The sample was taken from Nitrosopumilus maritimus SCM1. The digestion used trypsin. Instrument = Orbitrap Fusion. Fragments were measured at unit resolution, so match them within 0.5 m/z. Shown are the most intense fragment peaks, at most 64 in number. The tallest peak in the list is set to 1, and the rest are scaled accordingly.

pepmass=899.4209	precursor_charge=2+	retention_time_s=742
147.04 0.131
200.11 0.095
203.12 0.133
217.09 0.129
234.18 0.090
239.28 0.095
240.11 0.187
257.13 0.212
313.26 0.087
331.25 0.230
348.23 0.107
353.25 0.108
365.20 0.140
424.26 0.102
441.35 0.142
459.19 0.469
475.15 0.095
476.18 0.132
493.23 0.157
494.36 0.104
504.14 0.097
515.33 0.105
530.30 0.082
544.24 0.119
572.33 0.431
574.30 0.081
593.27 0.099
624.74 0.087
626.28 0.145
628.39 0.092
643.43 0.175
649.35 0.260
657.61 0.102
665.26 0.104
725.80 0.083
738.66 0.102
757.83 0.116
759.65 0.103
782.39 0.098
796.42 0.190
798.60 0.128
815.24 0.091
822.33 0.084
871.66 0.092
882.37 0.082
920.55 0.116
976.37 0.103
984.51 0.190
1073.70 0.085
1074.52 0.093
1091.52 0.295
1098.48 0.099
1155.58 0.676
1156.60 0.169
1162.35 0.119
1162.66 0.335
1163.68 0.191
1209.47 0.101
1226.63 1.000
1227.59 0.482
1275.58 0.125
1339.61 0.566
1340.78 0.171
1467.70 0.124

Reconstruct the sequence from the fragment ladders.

With a charge of 2+, the precursor at m/z 899.4209 amounts to 1796.827 Da as a neutral molecule.

From a start of water plus a proton (19.018), the y ions read from the C-terminal end:
y1 147.04: +128.02 = K/Q
y2 234.18: +87.14 = S
y3 365.20: +131.02 = M
y4 493.23: +128.03 = K/Q
y? 649.35: +156.12 = a gap (could be R, or G + V, in either order)
y? 796.42: +147.07 = a gap consistent with F, or M(+15.99)
y? 984.51: +188.09 = a gap (could be G + M, or S + T, in either order)
y? 1098.48: +113.97 = N
y? 1155.58: +57.10 = G
y? 1226.63: +71.05 = A
y? 1339.61: +112.98 = L/I
y? 1467.70: +128.09 = K/Q
From the last y ion up to MH+: 330.13 = a gap of unknown composition

Beginning at a proton (1.007), read the b ions from the N-terminus:
b2 203.12: +202.11 = a gap (could be A + M, or D + S, or T + T, in either order)
b3 331.25: +128.13 = K/Q
b4 459.19: +127.94 = K/Q
b5 572.33: +113.14 = L/I
b6 643.43: +71.10 = A

These singly charged ions give only part of the sequence: [202.11 Da](K/Q)(K/Q)LAGN[188.09 Da][147.07 Da][156.12 Da](K/Q)MS(K/Q). Any L could be I.

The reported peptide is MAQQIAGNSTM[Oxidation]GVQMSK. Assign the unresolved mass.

202.11: MA, 202.078 by calculation
188.09: ST, 188.080 by calculation
147.07: M[Oxidation], 147.035 by calculation
156.12: GV, 156.090 by calculation
Its calculated mass is 1796.822 Da, and the precursor gives 1796.827.

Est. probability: 0.99
Explained peaks: y1 (147.04) | y2 (234.18) | y3 (365.20) | y4 (493.23) | y6 (649.35) | y7 (796.42) | y9 (984.51) | y10 (1098.48) | y11 (1155.58) | y12 (1226.63) | y13 (1339.61) | y14 (1467.70) | y15++ (798.60) | b2 (203.12) | b3 (331.25) | b4 (459.19) | b5 (572.33) | b6 (643.43) | y3-NH3 (348.23) | y5-H2O (574.30) | b3-H2O (313.26) | b6-NH3 (626.28) | a5 (544.24) | y11 isotope (1156.60) | y12 isotope (1227.59) | y13 isotope (1340.78)